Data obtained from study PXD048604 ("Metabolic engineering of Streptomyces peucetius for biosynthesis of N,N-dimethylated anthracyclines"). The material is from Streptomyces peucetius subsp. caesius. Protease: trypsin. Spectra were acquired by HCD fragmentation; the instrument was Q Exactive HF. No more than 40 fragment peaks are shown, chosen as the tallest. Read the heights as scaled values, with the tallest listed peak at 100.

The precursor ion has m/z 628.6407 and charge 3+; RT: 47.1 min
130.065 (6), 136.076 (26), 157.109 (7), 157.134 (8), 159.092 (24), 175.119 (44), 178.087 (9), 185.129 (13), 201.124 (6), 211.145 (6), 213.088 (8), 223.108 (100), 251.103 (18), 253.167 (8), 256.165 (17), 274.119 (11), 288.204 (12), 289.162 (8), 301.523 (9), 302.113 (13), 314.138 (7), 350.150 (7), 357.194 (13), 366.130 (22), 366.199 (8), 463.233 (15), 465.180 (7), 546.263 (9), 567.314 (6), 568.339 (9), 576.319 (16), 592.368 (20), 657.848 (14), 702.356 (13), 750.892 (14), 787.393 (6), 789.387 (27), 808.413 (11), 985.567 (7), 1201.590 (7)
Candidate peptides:
#1 SYDWYLLPDEDRRR, highly likely
Modified residues: none; Molecular formula: C84H122N24O26; Taxon: Streptomyces peucetius; Residues whose order the peaks leave open: S1-Y2, W4-D9, E10-R13
Explained peaks:
223.11 → a2
175.12 → y1
136.08 → Y immonium
159.09 → W immonium
366.13 → b3
251.10 → b2
576.32 → y9-18^2
463.23 → y7-18^2
750.89 → y11-18^2
657.85 → y10-18^2
302.11 → int(DW)
357.19 → y5-18^2
274.12 → int(DW-28)
808.41 → y12-18^2
213.09 → int(PD)
366.20 → y5^2
465.18 → int(YDW)
157.11 → y1-18
350.15 → int(WY)
211.15 → int(LP)